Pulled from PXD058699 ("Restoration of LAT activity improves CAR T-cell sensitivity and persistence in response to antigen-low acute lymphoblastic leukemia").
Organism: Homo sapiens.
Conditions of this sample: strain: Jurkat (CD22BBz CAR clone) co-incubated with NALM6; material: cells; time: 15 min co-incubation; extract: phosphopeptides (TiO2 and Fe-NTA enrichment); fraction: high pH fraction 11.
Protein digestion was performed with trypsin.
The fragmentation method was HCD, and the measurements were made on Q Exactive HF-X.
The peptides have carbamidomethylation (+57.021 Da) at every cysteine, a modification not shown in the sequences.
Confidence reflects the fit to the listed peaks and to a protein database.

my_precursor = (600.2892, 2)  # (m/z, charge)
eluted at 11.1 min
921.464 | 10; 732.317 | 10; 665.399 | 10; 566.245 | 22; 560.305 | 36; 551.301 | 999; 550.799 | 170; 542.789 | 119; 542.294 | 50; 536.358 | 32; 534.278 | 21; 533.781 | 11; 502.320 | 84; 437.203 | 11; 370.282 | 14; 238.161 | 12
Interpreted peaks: y2+ +GR(+6.02) at 238.161 | y3+ +K(+4.03) at 370.282 | b3+ +CNR(+6.02) at 437.203 | b4+ +E at 566.245 | y5-H3PO4+ at 536.358 | y6-H3PO4+ at 665.399 | b6-H3PO4+ at 732.317 | b8-H3PO4+ at 921.464 | precursor-H3PO4++ at 551.301
ID: CNR(+6.02)EPS(+79.97)K(+4.03)GR(+6.02) - probable
PTMs: a heavy SILAC label on R3, phosphorylation on S6, a SILAC label on K7 and a heavy SILAC label on R9; Elemental formula: C30[13C]12H71[2H]4N18O18PS; Calculated monoisotopic mass: 1198.5619 Da; Precursor mass error: +1.6 ppm; Explained intensity: 70%; Protein's organism: Homo sapiens